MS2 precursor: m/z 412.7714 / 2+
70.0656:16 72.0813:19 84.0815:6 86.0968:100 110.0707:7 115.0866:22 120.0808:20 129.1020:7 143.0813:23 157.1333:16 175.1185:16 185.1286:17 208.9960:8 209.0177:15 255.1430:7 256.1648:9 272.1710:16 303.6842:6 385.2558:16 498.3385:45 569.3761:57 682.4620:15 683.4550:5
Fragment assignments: 70.0656 [immonium P], 86.0968 [immonium L/I], 115.0866 [a2], 143.0813 [b2], 157.1333 [AL-CO internal], 175.1185 [y1], 185.1286 [AL internal], 255.1430 [y2-NH3], 256.1648 [b3], 272.1710 [y2], 385.2558 [y3], 498.3385 [y4], 569.3761 [y5], 682.4620 [y6]
Call: AALALLPR
Confidence: near certain
Lower-ranked matches: nothing close
PTMs: none
Elemental formula: C38H69N11O9
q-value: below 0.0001
Order not fixed by the main ion series: none

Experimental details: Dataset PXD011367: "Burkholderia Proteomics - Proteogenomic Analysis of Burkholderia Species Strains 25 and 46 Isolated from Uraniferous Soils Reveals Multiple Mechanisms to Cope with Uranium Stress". Biological source: Burkholderia sp. H5.7(2011). Sample details: strain: SRS-46; genome: SAMN08567954; material: cells; treatment: uranyl nitrate; dose: 1000 µM uranium; time: 1 day; medium: 4 M medium with 0.04% yeast extract. Digest: trypsin. Note that the instrument was Q Exactive.